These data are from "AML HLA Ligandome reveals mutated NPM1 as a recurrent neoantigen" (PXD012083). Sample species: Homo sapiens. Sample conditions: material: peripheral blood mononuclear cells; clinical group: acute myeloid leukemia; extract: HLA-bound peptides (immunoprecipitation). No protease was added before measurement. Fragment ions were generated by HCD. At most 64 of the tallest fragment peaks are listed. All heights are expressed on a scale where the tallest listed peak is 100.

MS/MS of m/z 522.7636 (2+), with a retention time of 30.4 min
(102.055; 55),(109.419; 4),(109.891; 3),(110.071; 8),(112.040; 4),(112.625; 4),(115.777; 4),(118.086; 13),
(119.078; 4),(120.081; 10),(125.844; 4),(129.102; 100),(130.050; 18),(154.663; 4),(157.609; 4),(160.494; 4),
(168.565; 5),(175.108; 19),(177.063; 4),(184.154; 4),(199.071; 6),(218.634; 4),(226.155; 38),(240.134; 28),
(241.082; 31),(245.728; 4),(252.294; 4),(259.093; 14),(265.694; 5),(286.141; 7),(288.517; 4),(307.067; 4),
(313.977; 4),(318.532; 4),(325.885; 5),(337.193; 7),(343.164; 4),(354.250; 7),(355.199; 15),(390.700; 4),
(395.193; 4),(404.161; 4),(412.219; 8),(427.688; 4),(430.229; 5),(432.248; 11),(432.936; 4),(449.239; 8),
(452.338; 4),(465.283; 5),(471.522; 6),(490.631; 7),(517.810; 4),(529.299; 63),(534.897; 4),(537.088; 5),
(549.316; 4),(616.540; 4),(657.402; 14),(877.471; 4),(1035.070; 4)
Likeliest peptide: (ac)-SEEKPKEGV
Est. probability: 0.99
Monoisotopic mass: 1043.5135 Da; Precursor error: -0.8 ppm; Share of listed intensity explained: 41%; Bond coverage: 6 of 8; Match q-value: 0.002; Precursor neutral mass: 1043.513 Da; Residues the ladder does not order: E3-K4, K6-E7
Peaks accounted for:
* 529.299 = y5+
* 102.055 = a1+
* 241.082 = b2-H2O+
* 175.108 = y2+
* 130.050 = b1+
* 355.199 = EKP internal
* 259.093 = b2+
* 118.086 = y1+
* 432.248 = y4+
* 412.219 = PKEG internal
* 449.239 = y8-H2O++
* 286.141 = y3-H2O+
* 354.250 = KPK internal